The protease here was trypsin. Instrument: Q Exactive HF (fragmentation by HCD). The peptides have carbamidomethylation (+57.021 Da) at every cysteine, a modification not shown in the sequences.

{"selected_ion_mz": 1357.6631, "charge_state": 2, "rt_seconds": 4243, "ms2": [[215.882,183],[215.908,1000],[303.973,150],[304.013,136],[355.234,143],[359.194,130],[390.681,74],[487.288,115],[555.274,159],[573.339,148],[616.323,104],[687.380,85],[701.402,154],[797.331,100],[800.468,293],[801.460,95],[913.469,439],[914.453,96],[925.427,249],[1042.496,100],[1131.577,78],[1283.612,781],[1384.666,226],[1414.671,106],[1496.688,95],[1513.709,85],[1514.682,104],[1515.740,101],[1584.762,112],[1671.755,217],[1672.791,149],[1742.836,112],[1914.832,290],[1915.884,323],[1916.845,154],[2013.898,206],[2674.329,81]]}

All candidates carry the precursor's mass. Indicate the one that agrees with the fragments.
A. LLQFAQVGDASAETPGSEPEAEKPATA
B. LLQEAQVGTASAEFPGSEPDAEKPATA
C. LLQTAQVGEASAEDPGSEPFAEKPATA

Answer A: LLQFAQVGDASAETPGSEPEAEKPATA.

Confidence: 0.99
Ions assigned:
359.194 y(4)
487.288 y(5)
616.323 y(6)
687.380 y(7)
913.469 y(9)
1042.496 y(10)
1283.612 y(13)
1384.666 y(14)
1513.709 y(15)
1584.762 y(16)
1671.755 y(17)
1742.836 y(18)
1914.832 y(20)
2013.898 y(21)
355.234 b(3)
573.339 b(5)
701.402 b(6)
800.468 b(7)
1672.791 b(17)
1496.688 y(15)-NH3
1414.671 b(14)-NH3
555.274 int(PEAEK)